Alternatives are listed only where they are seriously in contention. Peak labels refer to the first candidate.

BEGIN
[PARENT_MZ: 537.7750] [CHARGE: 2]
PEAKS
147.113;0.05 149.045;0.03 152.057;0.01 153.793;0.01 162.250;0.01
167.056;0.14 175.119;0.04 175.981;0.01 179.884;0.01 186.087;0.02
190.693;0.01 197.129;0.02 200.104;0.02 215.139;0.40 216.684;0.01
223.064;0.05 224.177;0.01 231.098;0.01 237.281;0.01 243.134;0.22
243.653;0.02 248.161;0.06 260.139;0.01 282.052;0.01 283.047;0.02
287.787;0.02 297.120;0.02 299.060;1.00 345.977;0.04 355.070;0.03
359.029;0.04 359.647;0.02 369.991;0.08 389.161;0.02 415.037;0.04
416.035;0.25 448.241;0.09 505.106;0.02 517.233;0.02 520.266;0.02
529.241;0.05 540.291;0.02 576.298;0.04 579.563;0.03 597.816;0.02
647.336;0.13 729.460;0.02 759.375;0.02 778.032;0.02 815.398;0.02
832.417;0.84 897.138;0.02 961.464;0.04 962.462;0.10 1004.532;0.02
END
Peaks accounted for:
- 147.113: y1
- 248.161: y2
- 448.241: y4
- 576.298: y5
- 647.336: y6
- 832.417: y8
- 961.464: y9
- 243.134: b2
- 215.139: a2
- 186.087: int GQ
- 200.104: int QA
- 231.098: int ET
Candidate: LEGQAQAETK, 0.99
Modified residues: none | Elemental formula: C44H75N13O18 | Protein match: Pescadillo homolog (Pes1, Q9EQ61) | Protein positions: 250-259 | Observed mass: 1073.535 Da | Residues whose order the peaks leave open: G3-Q4, A7-E8

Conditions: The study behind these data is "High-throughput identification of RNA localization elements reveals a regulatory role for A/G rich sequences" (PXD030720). Sample from Mus musculus. enzyme=trypsin. The instrument used was Q Exactive HF. Processing: isotope clusters collapsed and converted to charge 1; other peaks left as measured.